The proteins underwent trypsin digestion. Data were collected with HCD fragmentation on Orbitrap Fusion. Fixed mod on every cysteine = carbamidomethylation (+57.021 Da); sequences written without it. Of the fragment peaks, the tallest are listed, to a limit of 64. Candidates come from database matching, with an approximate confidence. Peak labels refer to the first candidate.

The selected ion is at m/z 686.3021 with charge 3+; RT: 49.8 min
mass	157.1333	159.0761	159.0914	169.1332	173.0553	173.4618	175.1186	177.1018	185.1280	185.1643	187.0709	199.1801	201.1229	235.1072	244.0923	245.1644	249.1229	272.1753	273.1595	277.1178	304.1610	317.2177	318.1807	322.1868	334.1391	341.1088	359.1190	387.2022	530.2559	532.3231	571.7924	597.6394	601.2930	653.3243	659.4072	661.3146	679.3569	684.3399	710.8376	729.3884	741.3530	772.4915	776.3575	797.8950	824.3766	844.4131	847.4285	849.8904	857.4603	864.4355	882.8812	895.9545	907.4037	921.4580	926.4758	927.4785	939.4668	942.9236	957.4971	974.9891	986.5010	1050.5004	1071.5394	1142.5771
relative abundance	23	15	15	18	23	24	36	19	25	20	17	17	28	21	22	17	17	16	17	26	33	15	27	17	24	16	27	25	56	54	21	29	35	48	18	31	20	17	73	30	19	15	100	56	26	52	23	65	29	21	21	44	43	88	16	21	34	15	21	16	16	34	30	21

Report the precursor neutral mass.
2055.884 Da; that is (m/z − 1.00728) times 3.

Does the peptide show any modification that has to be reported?
No, there is none to report.

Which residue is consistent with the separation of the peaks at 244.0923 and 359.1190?
The two peaks differ by 115.0267; this matches aspartate (D), residue mass 115.0269.

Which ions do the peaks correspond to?
159.0761 is int. DA-CO; 173.0553 is b2; 175.1186 is y1; 187.0709 is int. DA; 235.1072 is int. YA; 244.0923 is b3; 304.1610 is y2; 334.1391 is int. ADF; 341.1088 is b4-H2O; 359.1190 is b4; 530.2559 is y4; 571.7924 is y10^2; 601.2930 is y5; 653.3243 is y11^2; 710.8376 is y12^2; 729.3884 is y6; 776.3575 is y13^2; 844.4131 is y7; 849.8904 is y14^2; 907.4037 is y15^2; 942.9236 is y16^2; 957.4971 is y8; 1071.5394 is y9; 1142.5771 is y10

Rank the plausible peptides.
GDADFMDYANIDKAPEER
Conf.: secure, 99%

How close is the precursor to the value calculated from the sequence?
Against the calculated m/z of 686.3021, the error is 0.0 ppm.

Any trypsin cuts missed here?
1 missed: after K13.